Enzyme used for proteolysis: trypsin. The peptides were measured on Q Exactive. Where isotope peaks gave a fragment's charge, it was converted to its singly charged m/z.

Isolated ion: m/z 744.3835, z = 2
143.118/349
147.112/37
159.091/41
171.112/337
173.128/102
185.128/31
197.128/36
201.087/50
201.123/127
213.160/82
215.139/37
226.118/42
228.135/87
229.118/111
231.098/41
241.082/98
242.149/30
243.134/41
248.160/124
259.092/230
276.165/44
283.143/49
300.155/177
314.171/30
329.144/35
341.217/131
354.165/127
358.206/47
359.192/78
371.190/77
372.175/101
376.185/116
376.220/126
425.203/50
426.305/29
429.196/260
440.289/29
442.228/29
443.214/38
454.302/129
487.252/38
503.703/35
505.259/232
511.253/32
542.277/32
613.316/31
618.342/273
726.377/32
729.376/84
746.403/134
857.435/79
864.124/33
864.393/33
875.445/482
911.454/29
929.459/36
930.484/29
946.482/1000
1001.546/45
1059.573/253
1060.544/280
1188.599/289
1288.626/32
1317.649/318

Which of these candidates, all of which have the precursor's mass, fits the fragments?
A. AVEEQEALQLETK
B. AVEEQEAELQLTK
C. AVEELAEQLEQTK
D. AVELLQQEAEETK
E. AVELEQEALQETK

C, that is, AVEELAEQLEQTK. Number of matched b and y ions: 9 for A, 8 for B, 16 for C, 6 for D and 10 for E.

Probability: 99%
Peak annotations:
147.11 y1
248.16 y2
376.22 y3
505.26 y4
618.34 y5
746.40 y6
875.45 y7
946.48 y8
1059.57 y9
1188.60 y10
1317.65 y11
171.11 b2
300.16 b3
429.20 b4
542.28 b5
613.32 b6
358.21 y3-H2O
359.19 y3-NH3
487.25 y4-H2O
729.38 y6-NH3
857.44 y7-H2O
929.46 y8-NH3
143.12 a2
185.13 int LA
201.09 int AE
201.12 int VE-CO
215.14 int EL-CO
229.12 int VE
231.10 int EE-CO
241.08 int EE-H2O
242.15 int QL
243.13 int EL
259.09 int EE
314.17 int ELA
329.14 int AEQ
354.17 int EEL-H2O
371.19 int EQL
372.18 int EEL
442.23 int LAEQ
443.21 int EELA